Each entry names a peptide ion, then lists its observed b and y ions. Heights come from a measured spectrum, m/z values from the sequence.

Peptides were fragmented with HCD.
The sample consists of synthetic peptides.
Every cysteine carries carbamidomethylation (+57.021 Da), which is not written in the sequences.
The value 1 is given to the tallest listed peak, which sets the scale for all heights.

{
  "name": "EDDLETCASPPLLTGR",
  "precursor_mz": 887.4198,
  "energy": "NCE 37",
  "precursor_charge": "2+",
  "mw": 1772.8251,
  "moz": [753.462,1172.609,840.494,1071.562,911.531,360.104,1301.652,333.188,656.409,446.272,175.119,232.140,473.188,245.077,602.230,559.356,703.278,1414.736],
  "I": [1.00,0.49,0.48,0.38,0.33,0.32,0.19,0.16,0.15,0.14,0.14,0.11,0.06,0.03,0.03,0.03,0.02,0.01],
  "assignment": ["y7","y11","y8","y10","y9","b3","y12","y3","y6","y4","y1","y2","b4","b2","b5","y5","b6","y13"]
}

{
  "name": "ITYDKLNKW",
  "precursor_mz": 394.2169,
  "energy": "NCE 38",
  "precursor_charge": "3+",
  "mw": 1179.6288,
  "moz": [333.192,205.097,447.235,803.441,621.324,560.319,688.414,215.139,402.224,344.711,483.756,966.504,534.280,311.166],
  "I": [1.00,0.85,0.61,0.49,0.46,0.41,0.39,0.27,0.16,0.16,0.16,0.06,0.02,0.02],
  "assignment": ["y2","y1","y3","y6","b5","y4","y5","b2","y6 2+","y5 2+","y7 2+","y7","y8 2+","b5 2+"]
}

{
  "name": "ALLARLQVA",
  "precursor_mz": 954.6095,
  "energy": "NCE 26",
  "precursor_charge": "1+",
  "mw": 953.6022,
  "moz": [865.562,525.351,883.572,638.435,298.213],
  "I": [1.00,0.72,0.64,0.45,0.35],
  "assignment": ["b8","b5","y8","b6","b3"]
}